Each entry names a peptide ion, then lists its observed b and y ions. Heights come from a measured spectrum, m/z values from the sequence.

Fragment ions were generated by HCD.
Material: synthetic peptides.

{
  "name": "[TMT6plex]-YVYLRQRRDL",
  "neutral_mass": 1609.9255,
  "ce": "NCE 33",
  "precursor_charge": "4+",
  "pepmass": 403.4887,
  "peak_list": [
  {"mz": 132.102, "y": 30, "ion": "y1"},
  {"mz": 281.835, "y": 20, "ion": "y6(3+)"},
  {"mz": 319.530, "y": 20, "ion": "y7(3+)"},
  {"mz": 344.198, "y": 30, "ion": "y5(2+)"},
  {"mz": 373.884, "y": 20, "ion": "y8(3+)"},
  {"mz": 393.234, "y": 999, "ion": "b1"},
  {"mz": 406.907, "y": 40, "ion": "y9(3+)"},
  {"mz": 422.249, "y": 50, "ion": "y6(2+)"},
  {"mz": 455.609, "y": 200, "ion": "b8(3+)"},
  {"mz": 462.779, "y": 40, "ion": "b5(2+)"},
  {"mz": 478.791, "y": 30, "ion": "y7(2+)"},
  {"mz": 492.302, "y": 509, "ion": "b2"},
  {"mz": 493.951, "y": 50, "ion": "b9(3+)"},
  {"mz": 560.323, "y": 50, "ion": "y8(2+)"},
  {"mz": 604.859, "y": 40, "ion": "b7(2+)"},
  {"mz": 609.857, "y": 90, "ion": "y9(2+)"},
  {"mz": 655.365, "y": 100, "ion": "b3"},
  {"mz": 768.449, "y": 20, "ion": "b4"}
]
}

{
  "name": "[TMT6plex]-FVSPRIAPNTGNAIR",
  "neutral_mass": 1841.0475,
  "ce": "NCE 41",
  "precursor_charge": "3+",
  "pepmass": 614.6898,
  "peak_list": [
  {"mz": 175.119, "y": 999, "ion": "y1"},
  {"mz": 288.203, "y": 70, "ion": "y2"},
  {"mz": 359.240, "y": 70, "ion": "y3"},
  {"mz": 377.239, "y": 370, "ion": "b1"},
  {"mz": 408.750, "y": 340, "ion": "b5(2+)"},
  {"mz": 421.728, "y": 70, "ion": "y8(2+)"},
  {"mz": 457.246, "y": 10, "ion": "y9(2+)"},
  {"mz": 465.292, "y": 40, "ion": "b6(2+)"},
  {"mz": 473.283, "y": 50, "ion": "y4"},
  {"mz": 476.307, "y": 380, "ion": "b2"},
  {"mz": 500.811, "y": 230, "ion": "b7(2+)"},
  {"mz": 530.305, "y": 140, "ion": "y5"},
  {"mz": 549.337, "y": 20, "ion": "b8(2+)"},
  {"mz": 563.339, "y": 609, "ion": "b3"},
  {"mz": 606.359, "y": 220, "ion": "b9(2+)"},
  {"mz": 631.352, "y": 160, "ion": "y6"},
  {"mz": 640.365, "y": 100, "ion": "y12(2+)"},
  {"mz": 656.882, "y": 60, "ion": "b10(2+)"},
  {"mz": 660.392, "y": 30, "ion": "b4"},
  {"mz": 683.881, "y": 50, "ion": "y13(2+)"},
  {"mz": 685.393, "y": 280, "ion": "b11(2+)"},
  {"mz": 733.415, "y": 110, "ion": "y14(2+)"},
  {"mz": 742.415, "y": 549, "ion": "b12(2+)"},
  {"mz": 745.395, "y": 170, "ion": "y7"},
  {"mz": 777.933, "y": 140, "ion": "b13(2+)"},
  {"mz": 816.493, "y": 10, "ion": "b5"},
  {"mz": 834.475, "y": 70, "ion": "b14(2+)"},
  {"mz": 842.448, "y": 699, "ion": "y8"},
  {"mz": 913.485, "y": 230, "ion": "y9"},
  {"mz": 1000.614, "y": 10, "ion": "b7"},
  {"mz": 1026.569, "y": 160, "ion": "y10"},
  {"mz": 1483.822, "y": 10, "ion": "b12"}
]
}

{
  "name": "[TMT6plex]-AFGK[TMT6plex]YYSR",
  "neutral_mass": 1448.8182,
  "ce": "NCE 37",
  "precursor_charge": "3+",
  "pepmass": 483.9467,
  "peak_list": [
  {"mz": 175.119, "y": 999, "ion": "y1"},
  {"mz": 262.151, "y": 80, "ion": "y2"},
  {"mz": 301.207, "y": 210, "ion": "b1"},
  {"mz": 425.214, "y": 80, "ion": "y3"},
  {"mz": 431.781, "y": 709, "ion": "b4(2+)"},
  {"mz": 448.276, "y": 70, "ion": "b2"},
  {"mz": 501.782, "y": 140, "ion": "y6(2+)"},
  {"mz": 505.297, "y": 70, "ion": "b3"},
  {"mz": 513.313, "y": 659, "ion": "b5(2+)"},
  {"mz": 575.316, "y": 290, "ion": "y7(2+)"},
  {"mz": 588.278, "y": 140, "ion": "y4"},
  {"mz": 594.845, "y": 240, "ion": "b6(2+)"},
  {"mz": 638.361, "y": 500, "ion": "b7(2+)"},
  {"mz": 1002.557, "y": 60, "ion": "y6"}
]
}

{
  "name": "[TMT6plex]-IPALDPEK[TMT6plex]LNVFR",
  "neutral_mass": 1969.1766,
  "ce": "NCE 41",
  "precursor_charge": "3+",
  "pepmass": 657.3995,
  "peak_list": [
  {"mz": 175.119, "y": 220, "ion": "y1"},
  {"mz": 322.187, "y": 40, "ion": "y2"},
  {"mz": 343.254, "y": 559, "ion": "b1"},
  {"mz": 421.256, "y": 20, "ion": "y3"},
  {"mz": 440.307, "y": 20, "ion": "b2"},
  {"mz": 503.324, "y": 80, "ion": "y6(2+)"},
  {"mz": 511.344, "y": 100, "ion": "b3"},
  {"mz": 535.299, "y": 40, "ion": "y4"},
  {"mz": 567.845, "y": 10, "ion": "y7(2+)"},
  {"mz": 616.372, "y": 999, "ion": "y8(2+)"},
  {"mz": 624.428, "y": 50, "ion": "b4"},
  {"mz": 648.383, "y": 40, "ion": "y5"},
  {"mz": 661.908, "y": 30, "ion": "b8(2+)"},
  {"mz": 673.885, "y": 20, "ion": "y9(2+)"},
  {"mz": 730.427, "y": 20, "ion": "y10(2+)"},
  {"mz": 739.455, "y": 230, "ion": "b5"},
  {"mz": 765.946, "y": 30, "ion": "y11(2+)"},
  {"mz": 775.471, "y": 30, "ion": "b10(2+)"},
  {"mz": 814.472, "y": 180, "ion": "y12(2+)"},
  {"mz": 1005.641, "y": 20, "ion": "y6"},
  {"mz": 1134.683, "y": 10, "ion": "y7"},
  {"mz": 1231.736, "y": 100, "ion": "y8"},
  {"mz": 1346.763, "y": 10, "ion": "y9"}
]
}

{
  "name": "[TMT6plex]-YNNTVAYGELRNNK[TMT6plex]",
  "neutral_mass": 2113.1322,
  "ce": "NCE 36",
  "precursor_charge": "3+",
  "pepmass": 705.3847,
  "peak_list": [
  {"mz": 376.276, "y": 413, "ion": "y1"},
  {"mz": 393.234, "y": 310, "ion": "b1"},
  {"mz": 437.277, "y": 999, "ion": "y5(2+)"},
  {"mz": 490.319, "y": 190, "ion": "y2"},
  {"mz": 507.276, "y": 155, "ion": "b2"},
  {"mz": 530.309, "y": 69, "ion": "y7(2+)"},
  {"mz": 604.362, "y": 396, "ion": "y3"},
  {"mz": 611.841, "y": 86, "ion": "y8(2+)"},
  {"mz": 621.319, "y": 190, "ion": "b3"},
  {"mz": 647.359, "y": 500, "ion": "y9(2+)"},
  {"mz": 696.893, "y": 155, "ion": "y10(2+)"},
  {"mz": 722.367, "y": 379, "ion": "b4"},
  {"mz": 747.417, "y": 86, "ion": "y11(2+)"},
  {"mz": 755.896, "y": 103, "ion": "b11(2+)"},
  {"mz": 804.439, "y": 190, "ion": "y12(2+)"},
  {"mz": 821.435, "y": 431, "ion": "b5"},
  {"mz": 861.460, "y": 413, "ion": "y13(2+)"},
  {"mz": 892.473, "y": 534, "ion": "b6"},
  {"mz": 1055.536, "y": 138, "ion": "b7"},
  {"mz": 1059.611, "y": 121, "ion": "y7"},
  {"mz": 1112.557, "y": 86, "ion": "b8"},
  {"mz": 1222.674, "y": 155, "ion": "y8"},
  {"mz": 1241.600, "y": 293, "ion": "b9"},
  {"mz": 1293.711, "y": 207, "ion": "y9"},
  {"mz": 1354.684, "y": 69, "ion": "b10"},
  {"mz": 1392.780, "y": 103, "ion": "y10"},
  {"mz": 1493.827, "y": 52, "ion": "y11"}
]
}

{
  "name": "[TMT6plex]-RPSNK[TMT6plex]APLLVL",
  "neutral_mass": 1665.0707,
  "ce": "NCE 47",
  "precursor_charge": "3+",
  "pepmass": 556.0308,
  "peak_list": [
  {"mz": 132.102, "y": 243, "ion": "y1"},
  {"mz": 193.639, "y": 90, "ion": "b1(2+)"},
  {"mz": 231.170, "y": 269, "ion": "y2"},
  {"mz": 242.166, "y": 13, "ion": "b2(2+)"},
  {"mz": 285.682, "y": 13, "ion": "b3(2+)"},
  {"mz": 342.703, "y": 103, "ion": "b4(2+)"},
  {"mz": 344.254, "y": 512, "ion": "y3"},
  {"mz": 386.271, "y": 410, "ion": "b1"},
  {"mz": 521.332, "y": 461, "ion": "b5(2+)"},
  {"mz": 556.851, "y": 999, "ion": "b6(2+)"},
  {"mz": 570.356, "y": 231, "ion": "b3"},
  {"mz": 605.377, "y": 743, "ion": "b7(2+)"},
  {"mz": 640.911, "y": 64, "ion": "y10(2+)"},
  {"mz": 661.919, "y": 743, "ion": "b8(2+)"},
  {"mz": 684.399, "y": 128, "ion": "b4"},
  {"mz": 718.461, "y": 77, "ion": "b9(2+)"},
  {"mz": 1112.694, "y": 26, "ion": "b6"}
]
}

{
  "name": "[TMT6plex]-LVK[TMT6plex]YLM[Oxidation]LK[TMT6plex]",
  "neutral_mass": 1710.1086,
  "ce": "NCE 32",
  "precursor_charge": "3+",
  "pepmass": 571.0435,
  "peak_list": [
  {"mz": 343.254, "y": 300, "ion": "b1"},
  {"mz": 376.276, "y": 280, "ion": "y1"},
  {"mz": 400.294, "y": 340, "ion": "b3(2+)"},
  {"mz": 442.323, "y": 140, "ion": "b2"},
  {"mz": 481.826, "y": 480, "ion": "b4(2+)"},
  {"mz": 489.360, "y": 260, "ion": "y2"},
  {"mz": 538.368, "y": 999, "ion": "b5(2+)"},
  {"mz": 611.885, "y": 190, "ion": "b6(2+)"},
  {"mz": 635.404, "y": 110, "ion": "y6(2+)"},
  {"mz": 636.395, "y": 210, "ion": "y3"},
  {"mz": 668.427, "y": 80, "ion": "b7(2+)"},
  {"mz": 684.938, "y": 220, "ion": "y7(2+)"},
  {"mz": 749.479, "y": 80, "ion": "y4"},
  {"mz": 912.543, "y": 50, "ion": "y5"},
  {"mz": 1075.728, "y": 30, "ion": "b5"},
  {"mz": 1335.847, "y": 20, "ion": "b7"}
]
}

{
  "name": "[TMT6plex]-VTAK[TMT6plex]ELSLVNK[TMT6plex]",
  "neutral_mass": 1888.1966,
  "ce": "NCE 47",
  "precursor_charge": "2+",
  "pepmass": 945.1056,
  "peak_list": [
  {"mz": 329.239, "y": 999, "ion": "b1"},
  {"mz": 376.276, "y": 519, "ion": "y1"},
  {"mz": 430.286, "y": 829, "ion": "b2"},
  {"mz": 490.319, "y": 420, "ion": "y2"},
  {"mz": 494.316, "y": 150, "ion": "b5(2+)"},
  {"mz": 501.323, "y": 420, "ion": "b3"},
  {"mz": 550.858, "y": 80, "ion": "b6(2+)"},
  {"mz": 589.387, "y": 180, "ion": "y3"},
  {"mz": 594.374, "y": 110, "ion": "b7(2+)"},
  {"mz": 700.450, "y": 60, "ion": "b9(2+)"},
  {"mz": 702.471, "y": 150, "ion": "y4"},
  {"mz": 730.466, "y": 40, "ion": "y9(2+)"},
  {"mz": 789.503, "y": 90, "ion": "y5"},
  {"mz": 858.581, "y": 360, "ion": "b4"},
  {"mz": 902.587, "y": 40, "ion": "y6"},
  {"mz": 987.624, "y": 440, "ion": "b5"},
  {"mz": 1031.630, "y": 50, "ion": "y7"},
  {"mz": 1100.708, "y": 140, "ion": "b6"},
  {"mz": 1187.740, "y": 130, "ion": "b7"}
]
}

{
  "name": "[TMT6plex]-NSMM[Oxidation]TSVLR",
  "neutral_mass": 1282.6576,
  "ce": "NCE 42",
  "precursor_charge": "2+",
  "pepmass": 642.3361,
  "peak_list": [
  {"mz": 175.119, "y": 999, "ion": "y1"},
  {"mz": 288.203, "y": 100, "ion": "y2"},
  {"mz": 344.213, "y": 230, "ion": "b1"},
  {"mz": 387.271, "y": 60, "ion": "y3"},
  {"mz": 431.245, "y": 170, "ion": "b2"},
  {"mz": 474.303, "y": 260, "ion": "y4"},
  {"mz": 562.286, "y": 240, "ion": "b3"},
  {"mz": 575.351, "y": 90, "ion": "y5"},
  {"mz": 709.321, "y": 40, "ion": "b4"},
  {"mz": 810.369, "y": 20, "ion": "b5"},
  {"mz": 897.401, "y": 40, "ion": "b6"}
]
}

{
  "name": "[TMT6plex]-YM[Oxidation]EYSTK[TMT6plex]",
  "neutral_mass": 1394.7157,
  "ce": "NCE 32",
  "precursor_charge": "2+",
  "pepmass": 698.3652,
  "peak_list": [
  {"mz": 376.276, "y": 749, "ion": "y1"},
  {"mz": 393.234, "y": 999, "ion": "b1"},
  {"mz": 477.323, "y": 250, "ion": "y2"},
  {"mz": 540.269, "y": 100, "ion": "b2"},
  {"mz": 564.355, "y": 569, "ion": "y3"},
  {"mz": 669.312, "y": 300, "ion": "b3"},
  {"mz": 727.419, "y": 659, "ion": "y4"},
  {"mz": 832.375, "y": 180, "ion": "b4"},
  {"mz": 856.461, "y": 440, "ion": "y5"},
  {"mz": 919.407, "y": 110, "ion": "b5"},
  {"mz": 1003.497, "y": 270, "ion": "y6"},
  {"mz": 1020.455, "y": 110, "ion": "b6"}
]
}

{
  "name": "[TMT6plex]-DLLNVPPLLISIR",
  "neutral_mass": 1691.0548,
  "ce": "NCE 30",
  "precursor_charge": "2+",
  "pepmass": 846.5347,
  "peak_list": [
  {"mz": 175.119, "y": 200, "ion": "y1"},
  {"mz": 288.203, "y": 30, "ion": "y2"},
  {"mz": 345.197, "y": 400, "ion": "b1"},
  {"mz": 375.235, "y": 80, "ion": "y3"},
  {"mz": 454.800, "y": 20, "ion": "y8(2+)"},
  {"mz": 458.281, "y": 370, "ion": "b2"},
  {"mz": 488.319, "y": 40, "ion": "y4"},
  {"mz": 571.365, "y": 380, "ion": "b3"},
  {"mz": 601.403, "y": 40, "ion": "y5"},
  {"mz": 685.408, "y": 549, "ion": "b4"},
  {"mz": 784.477, "y": 999, "ion": "b5"},
  {"mz": 811.540, "y": 60, "ion": "y7"},
  {"mz": 881.529, "y": 30, "ion": "b6"},
  {"mz": 908.593, "y": 979, "ion": "y8"},
  {"mz": 1007.661, "y": 110, "ion": "y9"},
  {"mz": 1091.666, "y": 30, "ion": "b8"},
  {"mz": 1121.704, "y": 200, "ion": "y10"},
  {"mz": 1204.750, "y": 20, "ion": "b9"},
  {"mz": 1234.788, "y": 100, "ion": "y11"},
  {"mz": 1317.834, "y": 30, "ion": "b10"},
  {"mz": 1347.872, "y": 80, "ion": "y12"},
  {"mz": 1517.950, "y": 10, "ion": "b12"}
]
}